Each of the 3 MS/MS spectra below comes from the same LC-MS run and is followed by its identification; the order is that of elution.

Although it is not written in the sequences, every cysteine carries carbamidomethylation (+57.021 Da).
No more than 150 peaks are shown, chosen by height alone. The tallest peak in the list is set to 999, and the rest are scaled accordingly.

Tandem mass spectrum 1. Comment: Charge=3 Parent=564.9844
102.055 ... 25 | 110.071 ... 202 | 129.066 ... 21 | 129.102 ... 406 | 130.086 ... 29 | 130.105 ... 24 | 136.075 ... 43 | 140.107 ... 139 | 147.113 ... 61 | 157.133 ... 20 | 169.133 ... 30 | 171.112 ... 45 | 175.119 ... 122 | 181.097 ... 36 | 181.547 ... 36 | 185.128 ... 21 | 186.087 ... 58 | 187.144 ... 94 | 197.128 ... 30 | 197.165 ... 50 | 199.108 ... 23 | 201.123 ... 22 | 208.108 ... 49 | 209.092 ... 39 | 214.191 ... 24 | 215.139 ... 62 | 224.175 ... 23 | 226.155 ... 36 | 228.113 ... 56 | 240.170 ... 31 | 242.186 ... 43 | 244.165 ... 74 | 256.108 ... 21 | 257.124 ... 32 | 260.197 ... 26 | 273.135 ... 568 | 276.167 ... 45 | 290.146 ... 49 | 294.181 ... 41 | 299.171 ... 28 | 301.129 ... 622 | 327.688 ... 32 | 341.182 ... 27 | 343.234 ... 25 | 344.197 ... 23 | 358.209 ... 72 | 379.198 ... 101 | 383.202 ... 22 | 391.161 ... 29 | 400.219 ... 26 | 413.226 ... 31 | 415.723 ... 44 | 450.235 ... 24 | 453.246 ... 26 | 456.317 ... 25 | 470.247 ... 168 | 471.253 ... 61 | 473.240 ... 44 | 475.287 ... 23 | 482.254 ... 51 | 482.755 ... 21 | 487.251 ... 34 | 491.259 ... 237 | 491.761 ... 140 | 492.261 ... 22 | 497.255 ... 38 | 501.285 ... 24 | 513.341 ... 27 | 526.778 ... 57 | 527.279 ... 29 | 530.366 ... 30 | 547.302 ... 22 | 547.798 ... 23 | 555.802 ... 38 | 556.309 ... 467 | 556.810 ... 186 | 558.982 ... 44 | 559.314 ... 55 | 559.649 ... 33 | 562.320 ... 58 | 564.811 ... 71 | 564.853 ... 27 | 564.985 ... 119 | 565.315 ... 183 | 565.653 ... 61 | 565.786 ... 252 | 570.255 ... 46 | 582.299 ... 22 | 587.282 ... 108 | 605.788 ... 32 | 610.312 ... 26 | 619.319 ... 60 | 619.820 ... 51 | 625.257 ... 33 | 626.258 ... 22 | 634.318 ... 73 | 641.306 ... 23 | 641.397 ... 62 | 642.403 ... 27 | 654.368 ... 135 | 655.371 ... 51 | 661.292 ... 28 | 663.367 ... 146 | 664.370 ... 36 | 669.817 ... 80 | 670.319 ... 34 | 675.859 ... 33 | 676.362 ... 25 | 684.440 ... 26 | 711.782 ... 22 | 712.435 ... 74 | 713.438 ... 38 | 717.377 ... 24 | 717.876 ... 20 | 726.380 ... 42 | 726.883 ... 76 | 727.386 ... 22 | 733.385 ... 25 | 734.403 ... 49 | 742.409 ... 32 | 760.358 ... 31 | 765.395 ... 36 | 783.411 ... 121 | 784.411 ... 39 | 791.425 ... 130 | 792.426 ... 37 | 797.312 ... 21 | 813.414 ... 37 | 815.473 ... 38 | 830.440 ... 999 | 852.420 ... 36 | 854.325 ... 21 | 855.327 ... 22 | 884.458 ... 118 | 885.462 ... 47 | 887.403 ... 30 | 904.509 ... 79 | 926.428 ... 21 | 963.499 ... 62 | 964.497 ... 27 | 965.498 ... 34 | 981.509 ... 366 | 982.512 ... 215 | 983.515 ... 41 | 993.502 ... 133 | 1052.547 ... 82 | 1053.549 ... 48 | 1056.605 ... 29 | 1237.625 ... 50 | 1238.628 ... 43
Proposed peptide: KITIGQAPTEK(prop)GHTR
How sure: probable
Runners-up: none close
Precursor mass error: -0.3 ppm
Intensity explained: 36%
Bonds covered: 13 of 14
Protein: C-1-tetrahydrofolate synthase, cytoplasmic (MTHFD1, P11586)
Residues: 543-557
Organism: Homo sapiens
Peak assignments:
* 175.119 = y1
* 276.167 = y2
* 413.226 = y3
* 470.247 = y4
* 654.368 = y5
* 327.688 = y5²⁺
* 783.411 = y6
* 884.458 = y7
* 981.509 = y8
* 491.259 = y8²⁺
* 1052.547 = y9
* 526.778 = y9²⁺
* 1237.625 = y11
* 619.319 = y11²⁺
* 675.859 = y12²⁺
* 726.380 = y13²⁺
* 242.186 = b2
* 343.234 = b3
* 456.317 = b4
* 513.341 = b5
* 641.397 = b6
* 712.435 = b7
* 765.395 = y6-H2O
* 383.202 = y6-H2O²⁺
* 963.499 = y8-H2O
* 482.254 = y8-H2O²⁺
* 582.299 = y10-NH3²⁺
* 610.312 = y11-H2O²⁺
* 717.377 = y13-H2O²⁺
* 224.175 = b2-H2O
* 214.191 = a2
* 684.440 = a7
* 558.982 = precursor-H2O³⁺
* 559.314 = precursor-NH3³⁺
* 564.985 = precursor³⁺
* 257.124 = GQA internal
* 299.171 = IGQ internal
* 400.219 = TIGQ internal
* 102.055 = E immonium
* 110.071 = H immonium
* 471.253 = y4 M+1
* 482.755 = y8-H2O²⁺ M+1
* 491.761 = y8²⁺ M+1
* 492.261 = y8²⁺ M+2
* 527.279 = y9²⁺ M+1
* 559.649 = precursor-NH3³⁺ M+1
* 565.315 = precursor³⁺ M+1
* 565.653 = precursor³⁺ M+2
* 619.820 = y11²⁺ M+1
* 642.403 = b6 M+1
* 655.371 = y5 M+1
* 676.362 = y12²⁺ M+1
* 713.438 = b7 M+1
* 717.876 = y13-H2O²⁺ M+1
* 784.411 = y6 M+1
* 885.462 = y7 M+1
* 964.497 = y8-H2O M+1
* 982.512 = y8 M+1
* 983.515 = y8 M+2
* 1053.549 = y9 M+1
* 1238.628 = y11 M+1

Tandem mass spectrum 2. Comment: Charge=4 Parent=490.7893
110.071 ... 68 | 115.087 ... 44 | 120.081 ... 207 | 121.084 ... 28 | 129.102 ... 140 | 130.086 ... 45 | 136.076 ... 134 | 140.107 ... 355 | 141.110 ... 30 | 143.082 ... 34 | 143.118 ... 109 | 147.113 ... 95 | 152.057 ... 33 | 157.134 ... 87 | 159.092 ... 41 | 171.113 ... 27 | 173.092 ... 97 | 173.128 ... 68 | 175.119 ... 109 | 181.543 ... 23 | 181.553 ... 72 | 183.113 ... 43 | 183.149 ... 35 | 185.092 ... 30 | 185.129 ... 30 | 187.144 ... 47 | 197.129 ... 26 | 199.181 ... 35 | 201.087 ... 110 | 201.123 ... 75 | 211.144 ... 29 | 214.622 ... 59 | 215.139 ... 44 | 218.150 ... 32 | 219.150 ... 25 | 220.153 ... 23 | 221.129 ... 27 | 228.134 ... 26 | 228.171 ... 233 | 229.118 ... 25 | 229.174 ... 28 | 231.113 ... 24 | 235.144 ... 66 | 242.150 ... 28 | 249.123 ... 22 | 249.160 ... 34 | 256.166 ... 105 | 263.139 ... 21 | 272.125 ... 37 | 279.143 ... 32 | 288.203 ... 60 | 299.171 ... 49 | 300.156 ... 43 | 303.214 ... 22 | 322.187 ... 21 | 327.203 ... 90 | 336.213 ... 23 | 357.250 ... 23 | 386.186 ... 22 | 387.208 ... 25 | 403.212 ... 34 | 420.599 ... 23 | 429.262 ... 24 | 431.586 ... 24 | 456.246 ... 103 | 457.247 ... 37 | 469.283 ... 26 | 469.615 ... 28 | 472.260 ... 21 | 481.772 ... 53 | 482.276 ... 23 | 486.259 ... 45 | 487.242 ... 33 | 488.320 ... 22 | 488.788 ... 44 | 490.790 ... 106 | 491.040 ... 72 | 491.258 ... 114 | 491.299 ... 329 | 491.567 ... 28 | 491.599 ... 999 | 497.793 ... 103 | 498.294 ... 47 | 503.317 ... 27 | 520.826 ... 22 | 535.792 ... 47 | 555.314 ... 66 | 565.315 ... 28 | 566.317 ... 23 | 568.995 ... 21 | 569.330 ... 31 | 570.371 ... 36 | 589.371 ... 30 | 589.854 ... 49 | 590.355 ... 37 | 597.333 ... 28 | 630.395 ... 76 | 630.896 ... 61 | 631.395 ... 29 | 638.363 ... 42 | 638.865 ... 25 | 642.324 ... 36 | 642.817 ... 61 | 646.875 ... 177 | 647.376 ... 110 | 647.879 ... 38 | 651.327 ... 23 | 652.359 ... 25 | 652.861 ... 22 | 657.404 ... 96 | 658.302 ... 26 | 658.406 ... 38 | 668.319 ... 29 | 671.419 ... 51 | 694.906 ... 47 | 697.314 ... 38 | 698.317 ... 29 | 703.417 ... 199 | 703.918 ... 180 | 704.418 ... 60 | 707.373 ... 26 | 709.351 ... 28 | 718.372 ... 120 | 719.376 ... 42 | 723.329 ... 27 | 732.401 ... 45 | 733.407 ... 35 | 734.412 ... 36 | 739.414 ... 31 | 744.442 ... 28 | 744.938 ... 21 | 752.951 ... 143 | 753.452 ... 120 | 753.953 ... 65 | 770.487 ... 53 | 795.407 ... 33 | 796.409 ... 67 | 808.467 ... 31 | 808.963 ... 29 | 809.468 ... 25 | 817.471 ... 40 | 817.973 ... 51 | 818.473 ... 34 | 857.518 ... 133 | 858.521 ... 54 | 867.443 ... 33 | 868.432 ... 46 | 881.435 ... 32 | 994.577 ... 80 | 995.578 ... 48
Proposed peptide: K(prop)AAEVLNK(prop)HSLSGRPLK
How sure: probable
Runners-up: none close
Precursor mass error: +0.8 ppm
Intensity explained: 40%
Bonds covered: 13 of 16
Protein: Heterogeneous nuclear ribonucleoprotein M (HNRNPM, P52272)
Residues: 127-143
Organism: Homo sapiens
Peak assignments:
* 147.113 = y1
* 357.250 = y3
* 570.371 = y5
* 657.404 = y6
* 770.487 = y7
* 857.518 = y8
* 429.262 = y8²⁺
* 994.577 = y9
* 497.793 = y9²⁺
* 589.854 = y10²⁺
* 646.875 = y11²⁺
* 431.586 = y11³⁺
* 703.417 = y12²⁺
* 469.283 = y12³⁺
* 752.951 = y13²⁺
* 817.471 = y14²⁺
* 568.995 = y15³⁺
* 256.166 = b2
* 327.203 = b3
* 456.246 = b4
* 555.314 = b5
* 129.102 = y1-H2O
* 130.086 = y1-NH3
* 488.788 = y9-H2O²⁺
* 638.363 = y11-NH3²⁺
* 694.906 = y12-NH3²⁺
* 744.442 = y13-NH3²⁺
* 808.467 = y14-H2O²⁺
* 157.134 = a1
* 228.171 = a2
* 490.790 = precursor⁴⁺
* 272.125 = AAE internal
* 300.156 = AEV internal
* 110.071 = H immonium
* 229.174 = a2 M+1
* 457.247 = b4 M+1
* 469.615 = y12³⁺ M+1
* 491.040 = precursor⁴⁺ M+1
* 498.294 = y9²⁺ M+1
* 569.330 = y15³⁺ M+1
* 590.355 = y10²⁺ M+1
* 638.865 = y11-NH3²⁺ M+1
* 647.376 = y11²⁺ M+1
* 647.879 = y11²⁺ M+2
* 658.406 = y6 M+1
* 703.918 = y12²⁺ M+1
* 704.418 = y12²⁺ M+2
* 744.938 = y13-NH3²⁺ M+1
* 753.452 = y13²⁺ M+1
* 753.953 = y13²⁺ M+2
* 808.963 = y14-H2O²⁺ M+1
* 809.468 = y14-H2O²⁺ M+2
* 817.973 = y14²⁺ M+1
* 818.473 = y14²⁺ M+2
* 858.521 = y8 M+1
* 995.578 = y9 M+1

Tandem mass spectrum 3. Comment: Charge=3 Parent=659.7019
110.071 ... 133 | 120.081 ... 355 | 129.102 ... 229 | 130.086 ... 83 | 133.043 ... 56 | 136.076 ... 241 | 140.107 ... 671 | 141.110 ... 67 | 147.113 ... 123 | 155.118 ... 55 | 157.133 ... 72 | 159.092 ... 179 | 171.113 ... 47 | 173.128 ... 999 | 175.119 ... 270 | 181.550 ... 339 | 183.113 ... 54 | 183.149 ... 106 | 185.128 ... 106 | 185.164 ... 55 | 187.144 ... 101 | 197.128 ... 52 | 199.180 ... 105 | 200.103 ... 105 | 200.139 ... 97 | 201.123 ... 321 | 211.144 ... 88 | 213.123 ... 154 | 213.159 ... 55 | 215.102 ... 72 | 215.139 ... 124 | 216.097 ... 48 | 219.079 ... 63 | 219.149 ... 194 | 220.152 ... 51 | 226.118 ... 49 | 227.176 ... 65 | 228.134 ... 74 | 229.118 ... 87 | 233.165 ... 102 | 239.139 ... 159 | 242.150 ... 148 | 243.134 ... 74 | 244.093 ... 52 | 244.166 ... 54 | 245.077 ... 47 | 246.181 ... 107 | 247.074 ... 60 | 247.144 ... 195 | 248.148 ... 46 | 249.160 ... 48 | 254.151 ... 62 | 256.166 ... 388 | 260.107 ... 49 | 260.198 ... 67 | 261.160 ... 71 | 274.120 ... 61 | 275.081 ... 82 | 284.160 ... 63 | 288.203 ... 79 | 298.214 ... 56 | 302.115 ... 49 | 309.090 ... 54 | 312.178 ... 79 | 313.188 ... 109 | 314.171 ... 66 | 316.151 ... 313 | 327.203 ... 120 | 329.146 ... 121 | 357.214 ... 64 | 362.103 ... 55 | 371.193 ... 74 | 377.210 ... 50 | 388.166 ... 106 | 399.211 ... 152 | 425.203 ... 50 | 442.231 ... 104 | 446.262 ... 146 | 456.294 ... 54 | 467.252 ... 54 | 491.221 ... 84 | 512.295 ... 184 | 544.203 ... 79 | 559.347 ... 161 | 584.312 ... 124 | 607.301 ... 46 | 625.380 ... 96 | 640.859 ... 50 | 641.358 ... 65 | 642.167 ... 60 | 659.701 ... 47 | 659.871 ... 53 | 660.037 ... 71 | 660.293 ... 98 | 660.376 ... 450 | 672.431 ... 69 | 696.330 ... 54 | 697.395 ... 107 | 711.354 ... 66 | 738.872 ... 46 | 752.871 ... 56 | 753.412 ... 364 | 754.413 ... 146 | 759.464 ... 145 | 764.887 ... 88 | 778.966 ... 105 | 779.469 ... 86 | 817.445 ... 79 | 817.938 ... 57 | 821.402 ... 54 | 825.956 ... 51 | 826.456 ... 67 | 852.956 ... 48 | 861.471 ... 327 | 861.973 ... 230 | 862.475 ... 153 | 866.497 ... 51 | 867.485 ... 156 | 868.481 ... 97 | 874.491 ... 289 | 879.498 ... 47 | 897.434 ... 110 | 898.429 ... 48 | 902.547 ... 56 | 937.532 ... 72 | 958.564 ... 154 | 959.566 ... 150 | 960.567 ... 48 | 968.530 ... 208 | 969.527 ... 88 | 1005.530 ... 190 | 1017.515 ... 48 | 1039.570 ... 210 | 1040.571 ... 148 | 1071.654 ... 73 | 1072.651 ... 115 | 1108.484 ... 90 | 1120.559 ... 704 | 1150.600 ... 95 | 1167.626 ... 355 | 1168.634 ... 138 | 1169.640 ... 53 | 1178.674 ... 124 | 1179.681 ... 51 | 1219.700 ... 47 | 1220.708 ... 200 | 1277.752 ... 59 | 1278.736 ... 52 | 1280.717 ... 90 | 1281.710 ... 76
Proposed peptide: AK(prop)AQELIQATNQILSHR
How sure: probable
Runners-up: none close
Precursor mass error: +1.8 ppm
Intensity explained: 30%
Bonds covered: 14 of 16
Protein: Splicing factor, arginine/serine-rich 19 (SCAF1, Q9H7N4)
Residues: 1122-1138
Organism: Homo sapiens
Peak assignments:
* 175.119 = y1
* 312.178 = y2
* 399.211 = y3
* 512.295 = y4
* 625.380 = y5
* 867.485 = y7
* 968.530 = y8
* 1039.570 = y9
* 1167.626 = y10
* 1280.717 = y11
* 640.859 = y11²⁺
* 825.956 = y14²⁺
* 861.471 = y15²⁺
* 256.166 = b2
* 327.203 = b3
* 228.134 = b4²⁺
* 584.312 = b5
* 697.395 = b6
* 1150.600 = y10-NH3
* 753.412 = y13-NH3²⁺
* 817.445 = y14-NH3²⁺
* 852.956 = y15-NH3²⁺
* 239.139 = b2-NH3
* 659.701 = precursor³⁺
* 313.188 = IQA internal
* 329.146 = AQE internal
* 371.193 = QEL internal
* 442.231 = AQEL internal
* 110.071 = H immonium
* 641.358 = y11²⁺ M+1
* 660.037 = precursor³⁺ M+1
* 826.456 = y14²⁺ M+1
* 861.973 = y15²⁺ M+1
* 862.475 = y15²⁺ M+2
* 868.481 = y7 M+1
* 969.527 = y8 M+1
* 1040.571 = y9 M+1
* 1168.634 = y10 M+1
* 1169.640 = y10 M+2
* 1281.710 = y11 M+1

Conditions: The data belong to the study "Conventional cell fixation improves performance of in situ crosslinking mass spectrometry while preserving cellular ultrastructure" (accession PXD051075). The study's record names Escherichia coli and Homo sapiens. Sample conditions: strain: A549; material: cells; treatment: 4% formaldehyde fixation; dose: 1 mM labeling reagent; time: 30 min labeling; medium: Ham's F-12K with 10% FBS. The protease here was trypsin. Data were collected with HCD fragmentation on Orbitrap Eclipse.